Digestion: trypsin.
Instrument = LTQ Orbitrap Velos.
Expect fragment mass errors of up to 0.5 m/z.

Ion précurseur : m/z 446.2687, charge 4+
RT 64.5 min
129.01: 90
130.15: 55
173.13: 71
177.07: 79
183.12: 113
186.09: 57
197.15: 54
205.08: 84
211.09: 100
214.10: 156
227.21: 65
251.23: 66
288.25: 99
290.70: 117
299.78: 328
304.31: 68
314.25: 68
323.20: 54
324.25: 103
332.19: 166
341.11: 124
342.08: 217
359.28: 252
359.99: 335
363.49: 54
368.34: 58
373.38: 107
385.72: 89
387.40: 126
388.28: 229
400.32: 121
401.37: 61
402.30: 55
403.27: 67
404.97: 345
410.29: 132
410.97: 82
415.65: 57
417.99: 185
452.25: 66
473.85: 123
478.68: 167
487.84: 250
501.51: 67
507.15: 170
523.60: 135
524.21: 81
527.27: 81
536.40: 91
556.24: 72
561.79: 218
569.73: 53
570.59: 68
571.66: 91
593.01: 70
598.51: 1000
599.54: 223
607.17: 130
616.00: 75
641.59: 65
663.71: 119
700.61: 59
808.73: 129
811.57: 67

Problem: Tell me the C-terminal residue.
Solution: K, that is, lysine.

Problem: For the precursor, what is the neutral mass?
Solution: The expression (m/z − 1.00728) × 4 evaluates to 1781.046 Da.

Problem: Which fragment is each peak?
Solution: 388.28 -> y3 +LKK, 501.51 -> y4 +L, 251.23 -> y4++, 598.51 -> y5 +P, 299.78 -> y5++, 808.73 -> y7 +PL, 507.15 -> y9++ +GF, 571.66 -> y10++ +E, 607.17 -> y11++ +A, 663.71 -> y12++ +L, 214.10 -> b2 +VN, 385.72 -> b7++, 487.84 -> b9++ +GF, 536.40 -> b10++ +P, 593.01 -> b11++ +L, 197.15 -> b2-NH3, 186.09 -> a2, 404.97 -> y7++ or y11+++, 478.68 -> y8++ or b9-H2O++, 599.54 -> y5 13C

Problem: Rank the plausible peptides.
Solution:
1. VNDKLAEGFPLPLLKK (confidence 0.99)

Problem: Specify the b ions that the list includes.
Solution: b2, b7, b9, b10 and b11.

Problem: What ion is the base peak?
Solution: m/z 598.51 = y5; the last 5 residues (PLLKK), charge 1+.

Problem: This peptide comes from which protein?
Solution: Bactericidal permeability-increasing protein (JEQ12_004631, A0A836CY38), residues 893 to 908 (other genes whose proteins hold it: 1).